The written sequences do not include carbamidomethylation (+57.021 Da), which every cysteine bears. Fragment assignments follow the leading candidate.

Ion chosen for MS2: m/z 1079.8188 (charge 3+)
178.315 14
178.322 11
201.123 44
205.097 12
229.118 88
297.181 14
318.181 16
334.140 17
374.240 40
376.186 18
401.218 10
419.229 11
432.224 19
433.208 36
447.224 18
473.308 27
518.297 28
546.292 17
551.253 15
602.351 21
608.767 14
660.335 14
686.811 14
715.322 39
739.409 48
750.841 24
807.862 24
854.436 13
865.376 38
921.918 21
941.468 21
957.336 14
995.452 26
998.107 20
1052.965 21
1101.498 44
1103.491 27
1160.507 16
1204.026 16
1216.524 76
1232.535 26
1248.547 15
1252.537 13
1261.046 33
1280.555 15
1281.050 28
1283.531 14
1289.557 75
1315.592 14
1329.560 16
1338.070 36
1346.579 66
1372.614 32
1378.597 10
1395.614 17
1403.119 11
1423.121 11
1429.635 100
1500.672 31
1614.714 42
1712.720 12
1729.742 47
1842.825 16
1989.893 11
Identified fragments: 201.123 (a2), 205.097 (int FG), 229.118 (b2), 318.181 (int FGL), 334.140 (int EFG), 374.240 (y3), 376.186 (b3), 432.224 (int FGLN), 433.208 (b4), 447.224 (int EFGL), 473.308 (y4), 518.297 (a5), 546.292 (b5), 551.253 (y9++), 602.351 (y5), 608.767 (y10++), 660.335 (b6), 686.811 (y12++), 715.322 (y13++), 739.409 (y6), 750.841 (y14++), 807.862 (y15++), 854.436 (y7), 865.376 (y16++), 921.918 (y17++), 941.468 (y8), 995.452 (y18++), 1052.965 (y19++), 1101.498 (y9), 1103.491 (y20++), 1160.507 (y21++), 1204.026 (y22++), 1216.524 (y10), 1232.535 (y23++), 1248.547 (b13), 1252.537 (y24-NH3++), 1261.046 (y24++), 1280.555 (y25-H2O++), 1281.050 (y25-NH3++), 1289.557 (y25++), 1315.592 (y11), 1338.070 (y26-NH3++), 1346.579 (y26++), 1372.614 (y12), 1378.597 (b14-NH3), 1395.614 (b14), 1403.119 (y27++), 1423.121 (y28-NH3++), 1429.635 (y13), 1500.672 (y14), 1614.714 (y15), 1712.720 (y16-NH3), 1729.742 (y16), 1842.825 (y17), 1989.893 (y18)
Candidate peptides: {"VEFGLNGGGSNTDFIDNAGGVDCSDHEVNIK": "50%", "VEFGINGGGSNTDFIDNAGGVDCSDHEVNIK": "50%"}
Measured neutral mass: 3236.435 Da

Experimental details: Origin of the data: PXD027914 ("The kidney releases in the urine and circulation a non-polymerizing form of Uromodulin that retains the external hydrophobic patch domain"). Recorded for this sample: organism: Homo sapiens; method: Orbitrap Fusion Lumos, trypsin digest, EThcD. Digestion: trypsin. Ions fragmented via HCD.